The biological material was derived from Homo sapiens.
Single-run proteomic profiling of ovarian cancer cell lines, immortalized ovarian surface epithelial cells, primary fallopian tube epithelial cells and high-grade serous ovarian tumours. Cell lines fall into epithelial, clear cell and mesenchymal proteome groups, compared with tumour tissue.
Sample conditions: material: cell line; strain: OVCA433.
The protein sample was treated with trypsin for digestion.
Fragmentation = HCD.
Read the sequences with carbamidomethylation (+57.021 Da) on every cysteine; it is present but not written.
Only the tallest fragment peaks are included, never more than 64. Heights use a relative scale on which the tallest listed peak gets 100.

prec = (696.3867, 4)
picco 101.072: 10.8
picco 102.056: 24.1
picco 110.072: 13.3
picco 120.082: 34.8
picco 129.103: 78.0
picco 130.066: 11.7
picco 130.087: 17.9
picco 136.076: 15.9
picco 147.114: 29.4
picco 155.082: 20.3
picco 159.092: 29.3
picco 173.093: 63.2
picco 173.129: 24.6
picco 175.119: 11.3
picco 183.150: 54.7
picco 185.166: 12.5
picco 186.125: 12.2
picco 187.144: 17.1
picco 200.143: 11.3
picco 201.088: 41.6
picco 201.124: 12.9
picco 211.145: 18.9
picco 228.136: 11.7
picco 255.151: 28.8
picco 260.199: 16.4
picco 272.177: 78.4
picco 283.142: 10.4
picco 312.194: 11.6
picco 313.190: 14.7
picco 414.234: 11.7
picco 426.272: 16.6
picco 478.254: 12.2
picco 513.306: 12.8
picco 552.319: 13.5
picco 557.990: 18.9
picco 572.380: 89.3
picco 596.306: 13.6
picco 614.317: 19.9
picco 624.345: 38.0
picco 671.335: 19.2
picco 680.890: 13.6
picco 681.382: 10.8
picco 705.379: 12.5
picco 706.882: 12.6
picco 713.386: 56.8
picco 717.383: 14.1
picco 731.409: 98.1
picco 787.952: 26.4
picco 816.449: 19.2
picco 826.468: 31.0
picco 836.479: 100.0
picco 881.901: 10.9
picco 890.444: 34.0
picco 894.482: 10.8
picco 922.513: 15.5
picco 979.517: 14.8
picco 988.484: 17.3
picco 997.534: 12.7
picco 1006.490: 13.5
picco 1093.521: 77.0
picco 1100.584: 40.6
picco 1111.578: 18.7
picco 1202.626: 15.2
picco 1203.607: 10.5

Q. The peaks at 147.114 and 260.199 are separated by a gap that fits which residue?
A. The spacing of 113.085 matches leucine or isoleucine (L/I), whose residue mass is 113.084.

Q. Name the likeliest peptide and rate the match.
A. AEN[Deamidated]GKLVINGNPITIFQERDPSKIK (very strong, 99%)

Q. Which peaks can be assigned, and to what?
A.
  836.479 y14++
  731.409 y12++
  572.380 y5
  129.103 y1-H2O
  173.093 a2
  713.386 b7
  183.150 internal PI-CO
  201.088 b2
  624.345 y10++
  120.082 immonium F
  826.468 b8
  147.114 y1
  787.952 y13++
  102.056 immonium E
  614.317 b6
  557.990 y14+++
  211.145 internal PI
  1111.578 b11
  130.087 y1-NH3
  426.272 internal PSKI
  260.199 y2
  979.517 b10-H2O
  313.190 internal PSK
  680.890 y11++
  596.306 b6-H2O
  997.534 b10
  186.125 internal GK
  414.234 internal N[Deamidated]GKL
  228.136 internal IN
  312.194 internal PIT
  101.072 immonium Q

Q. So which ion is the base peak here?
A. That peak, m/z 836.479, is y14++: the last 14 residues (PITIFQERDPSKIK), charge 2+.

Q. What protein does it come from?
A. Glyceraldehyde-3-phosphate dehydrogenase (GAPDH, P04406), residues 62 to 86.

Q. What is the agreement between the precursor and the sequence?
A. Referenced to the computed m/z of 696.3829, the error is +5.5 ppm.

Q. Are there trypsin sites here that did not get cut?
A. Cleavage did not occur after K5, R19 and K23; the total is 3.